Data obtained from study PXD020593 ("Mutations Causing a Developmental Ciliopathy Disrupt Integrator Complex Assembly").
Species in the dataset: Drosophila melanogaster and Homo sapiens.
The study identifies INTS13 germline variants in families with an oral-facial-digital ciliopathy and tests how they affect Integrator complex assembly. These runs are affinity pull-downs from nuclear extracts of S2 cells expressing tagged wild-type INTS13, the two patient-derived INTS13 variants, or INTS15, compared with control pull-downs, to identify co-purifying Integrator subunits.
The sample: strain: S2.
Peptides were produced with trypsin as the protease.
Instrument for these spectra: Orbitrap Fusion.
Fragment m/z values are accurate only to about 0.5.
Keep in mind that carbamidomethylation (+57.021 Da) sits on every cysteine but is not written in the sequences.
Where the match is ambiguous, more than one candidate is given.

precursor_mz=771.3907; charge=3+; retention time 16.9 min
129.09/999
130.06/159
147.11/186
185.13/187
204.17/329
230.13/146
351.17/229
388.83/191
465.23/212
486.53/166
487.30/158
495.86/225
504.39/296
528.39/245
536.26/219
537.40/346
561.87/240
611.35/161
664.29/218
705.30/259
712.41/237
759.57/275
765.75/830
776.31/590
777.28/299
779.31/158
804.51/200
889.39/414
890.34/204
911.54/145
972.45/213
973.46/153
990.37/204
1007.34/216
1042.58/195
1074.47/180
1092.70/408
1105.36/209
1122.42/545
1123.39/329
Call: KTCTTLALTTVDNNDKANFGK
Conf.: 0.99
Chemical formula: C97H162N28O35S; Precursor mass error: +1.1 ppm; Organism: Drosophila melanogaster; Precursor neutral mass: 2311.150 Da; Residues whose order the peaks leave open: C3-T4, T5-L6
Interpreted peaks: y1-H2O = 129.09 | y1 = 147.11 | y2 = 204.17 | b2 = 230.13 | y3 = 351.17 | b7²⁺ = 388.83 | y4 = 465.23 | b9²⁺ = 495.86 | y9²⁺ = 504.39 | y5 = 536.26 | b10-H2O²⁺ = 537.40 | y10²⁺ = 561.87 | y11²⁺ = 611.35 | y6 = 664.29 | b6 = 705.30 | y13²⁺ = 712.41 | b7 = 776.31 | b7 13C = 777.28 | y7 = 779.31 | y15²⁺ = 804.51 | b8 = 889.39 | b8 13C = 890.34 | y17²⁺ = 911.54 | b9-H2O or b18-H2O²⁺ = 972.45 | b9 or y9-NH3 = 990.37 | y9 = 1007.34 | b20-H2O²⁺ or b10-NH3 = 1074.47 | y20²⁺ = 1092.70 | y10 = 1122.42 | y10 13C = 1123.39